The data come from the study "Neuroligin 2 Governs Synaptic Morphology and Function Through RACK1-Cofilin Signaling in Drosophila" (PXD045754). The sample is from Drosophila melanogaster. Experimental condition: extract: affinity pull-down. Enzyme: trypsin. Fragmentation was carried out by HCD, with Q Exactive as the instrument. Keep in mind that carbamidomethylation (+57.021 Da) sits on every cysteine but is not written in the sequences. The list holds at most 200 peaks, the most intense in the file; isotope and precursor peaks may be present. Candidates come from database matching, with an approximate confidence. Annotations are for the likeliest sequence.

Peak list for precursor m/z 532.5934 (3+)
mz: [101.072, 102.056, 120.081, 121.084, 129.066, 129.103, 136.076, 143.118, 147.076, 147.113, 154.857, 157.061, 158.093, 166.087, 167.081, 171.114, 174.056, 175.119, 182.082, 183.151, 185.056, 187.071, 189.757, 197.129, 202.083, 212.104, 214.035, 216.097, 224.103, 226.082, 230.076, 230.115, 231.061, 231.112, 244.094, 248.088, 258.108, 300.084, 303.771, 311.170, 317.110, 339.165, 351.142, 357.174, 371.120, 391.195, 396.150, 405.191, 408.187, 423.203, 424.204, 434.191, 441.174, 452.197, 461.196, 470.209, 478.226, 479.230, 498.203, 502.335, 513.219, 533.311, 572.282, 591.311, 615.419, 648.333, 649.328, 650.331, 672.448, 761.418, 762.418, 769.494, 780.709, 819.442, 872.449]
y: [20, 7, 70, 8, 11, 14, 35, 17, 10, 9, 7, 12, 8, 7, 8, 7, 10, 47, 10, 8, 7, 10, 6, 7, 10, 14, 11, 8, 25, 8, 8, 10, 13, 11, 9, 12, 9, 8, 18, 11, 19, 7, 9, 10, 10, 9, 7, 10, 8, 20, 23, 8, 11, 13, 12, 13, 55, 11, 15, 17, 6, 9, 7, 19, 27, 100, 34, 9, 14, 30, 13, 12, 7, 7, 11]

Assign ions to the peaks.
175.119 y1 +R, 391.195 y3 +SE, 478.226 y4 +S, 591.311 y5 +I, 648.333 y6 +G, 761.418 y7 +L, 202.083 b2 +SN, 317.110 b3 +D, 158.093 y1-NH3, 461.196 y4-NH3, 872.449 y8-NH3, 185.056 b2-NH3, 300.084 b3-NH3, 371.120 b4-NH3, 441.174 b5-H2O, 258.108 DAA internal, 101.072 immonium Q, 102.056 immonium E, 120.081 immonium F, 121.084 immonium F 13C, 479.230 y4 13C, 762.418 y7 13C

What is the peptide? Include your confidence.
1. SNDAAFTQLGISSER, 0.99

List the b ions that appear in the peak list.
b2 and b3.

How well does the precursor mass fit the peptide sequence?
The calculated m/z equals 532.5935; accordingly, the error equals -0.2 ppm.